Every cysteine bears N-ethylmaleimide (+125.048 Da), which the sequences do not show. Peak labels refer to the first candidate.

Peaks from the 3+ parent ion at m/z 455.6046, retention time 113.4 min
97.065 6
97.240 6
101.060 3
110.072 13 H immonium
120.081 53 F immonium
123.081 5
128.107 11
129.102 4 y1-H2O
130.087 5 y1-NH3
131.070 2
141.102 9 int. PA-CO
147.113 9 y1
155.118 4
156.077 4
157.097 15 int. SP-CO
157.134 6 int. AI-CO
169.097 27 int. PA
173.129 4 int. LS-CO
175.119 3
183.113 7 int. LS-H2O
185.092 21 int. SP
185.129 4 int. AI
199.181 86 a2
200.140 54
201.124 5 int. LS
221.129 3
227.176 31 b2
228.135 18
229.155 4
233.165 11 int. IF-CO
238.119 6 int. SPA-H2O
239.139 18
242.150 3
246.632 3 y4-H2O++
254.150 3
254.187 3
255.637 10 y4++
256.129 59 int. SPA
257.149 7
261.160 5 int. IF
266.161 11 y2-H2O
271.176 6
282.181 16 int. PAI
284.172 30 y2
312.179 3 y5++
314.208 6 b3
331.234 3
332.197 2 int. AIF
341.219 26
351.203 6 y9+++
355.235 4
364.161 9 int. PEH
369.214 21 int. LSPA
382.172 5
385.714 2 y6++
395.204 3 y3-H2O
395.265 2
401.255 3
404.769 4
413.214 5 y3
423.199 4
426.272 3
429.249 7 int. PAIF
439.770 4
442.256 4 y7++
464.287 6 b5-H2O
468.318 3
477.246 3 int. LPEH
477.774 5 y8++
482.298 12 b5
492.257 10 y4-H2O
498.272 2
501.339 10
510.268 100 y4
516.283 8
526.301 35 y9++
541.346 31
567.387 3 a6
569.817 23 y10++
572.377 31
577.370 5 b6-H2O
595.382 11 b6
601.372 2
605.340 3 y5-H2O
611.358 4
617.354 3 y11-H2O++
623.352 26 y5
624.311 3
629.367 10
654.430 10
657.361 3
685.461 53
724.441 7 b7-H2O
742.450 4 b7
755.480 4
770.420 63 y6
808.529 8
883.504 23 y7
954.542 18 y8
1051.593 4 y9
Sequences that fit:
1. LLSPAIFLPEHK: secure, 99%
Modifications: none | Chemical formula: C66H105N15O16 | Monoisotopic mass: 1363.7864 Da | Mass error: +4.1 ppm | Explained intensity: 69% | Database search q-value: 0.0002 | Stretches of unproven order: none

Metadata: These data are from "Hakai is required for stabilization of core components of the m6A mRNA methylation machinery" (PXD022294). Source species: Drosophila melanogaster. Experimental condition: strain: S2R+; material: cells; silac mix: Hakai knockdown (heavy) vs lacZ control knockdown (light), forward. Proteolysis: trypsin. The mass spectrometer used was Q Exactive Plus, with HCD as the fragmentation method.